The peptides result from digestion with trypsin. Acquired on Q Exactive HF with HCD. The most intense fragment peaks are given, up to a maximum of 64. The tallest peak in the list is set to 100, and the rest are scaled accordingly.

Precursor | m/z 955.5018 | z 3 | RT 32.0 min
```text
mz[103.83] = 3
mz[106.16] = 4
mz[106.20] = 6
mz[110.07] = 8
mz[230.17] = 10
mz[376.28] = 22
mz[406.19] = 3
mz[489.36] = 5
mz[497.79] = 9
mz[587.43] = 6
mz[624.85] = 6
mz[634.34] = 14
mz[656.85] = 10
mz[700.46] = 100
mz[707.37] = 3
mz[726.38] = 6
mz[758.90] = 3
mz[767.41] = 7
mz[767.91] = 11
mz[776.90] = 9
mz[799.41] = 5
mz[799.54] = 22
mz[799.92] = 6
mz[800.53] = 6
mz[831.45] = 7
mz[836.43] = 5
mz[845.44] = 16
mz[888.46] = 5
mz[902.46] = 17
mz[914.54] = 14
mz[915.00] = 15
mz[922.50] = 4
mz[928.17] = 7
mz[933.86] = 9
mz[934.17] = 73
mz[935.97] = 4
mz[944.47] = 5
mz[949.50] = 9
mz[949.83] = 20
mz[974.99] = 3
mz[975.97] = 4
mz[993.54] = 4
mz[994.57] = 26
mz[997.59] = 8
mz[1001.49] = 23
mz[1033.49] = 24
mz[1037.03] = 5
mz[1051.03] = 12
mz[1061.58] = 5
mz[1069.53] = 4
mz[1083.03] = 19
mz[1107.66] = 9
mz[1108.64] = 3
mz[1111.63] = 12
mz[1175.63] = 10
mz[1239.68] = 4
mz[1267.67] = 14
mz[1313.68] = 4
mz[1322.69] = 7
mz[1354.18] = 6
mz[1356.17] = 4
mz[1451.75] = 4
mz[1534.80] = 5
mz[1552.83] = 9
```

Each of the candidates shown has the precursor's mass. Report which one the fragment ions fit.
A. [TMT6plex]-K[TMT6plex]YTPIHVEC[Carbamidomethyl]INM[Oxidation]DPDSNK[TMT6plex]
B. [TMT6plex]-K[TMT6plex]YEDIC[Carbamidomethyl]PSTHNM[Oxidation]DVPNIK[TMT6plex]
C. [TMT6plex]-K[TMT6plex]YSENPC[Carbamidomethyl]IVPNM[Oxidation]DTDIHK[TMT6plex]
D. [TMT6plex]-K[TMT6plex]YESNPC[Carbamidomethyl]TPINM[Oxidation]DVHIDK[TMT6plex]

B, which is [TMT6plex]-K[TMT6plex]YEDIC[Carbamidomethyl]PSTHNM[Oxidation]DVPNIK[TMT6plex].

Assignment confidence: 99%
Fragment matches: 376.28 is y(1) +K[TMT6plex]; 489.36 is y(2) +I; 700.46 is y(4) +PN; 914.54 is y(6) +DV; 1061.58 is y(7) +M[Oxidation]; 1175.63 is y(8) +N; 656.85 is y(9)^2 +H; 707.37 is y(10)^2 +T; 799.41 is y(12)^2 +PS; 935.97 is y(14)^2 +IC[Carbamidomethyl]; 587.43 is b(1) +[TMT6plex]-K[TMT6plex]; 994.57 is b(4) +YED; 497.79 is b(4)^2; 1107.66 is b(5) +I; 1267.67 is b(6) +C[Carbamidomethyl]; 634.34 is b(6)^2; 1451.75 is b(8) +PS; 726.38 is b(8)^2; 1552.83 is b(9) +T; 776.90 is b(9)^2; 845.44 is b(10)^2 +H; 902.46 is b(11)^2 +N; 975.97 is b(12)^2 +M[Oxidation]; 1033.49 is b(13)^2 +D; 1083.03 is b(14)^2 +V; 997.59 is y(7)-64; 1111.63 is y(8)-64; 624.85 is y(9)-64^2; 1534.80 is b(9)-18; 767.91 is b(9)-18^2; 836.43 is b(10)-18^2; 1239.68 is a(6); 934.17 is precursor-64^3; 949.50 is precursor-18^3; 949.83 is precursor-17^3; 110.07 is imm. H; 230.17 is cleaved tag; 799.92 is y(12)^2+i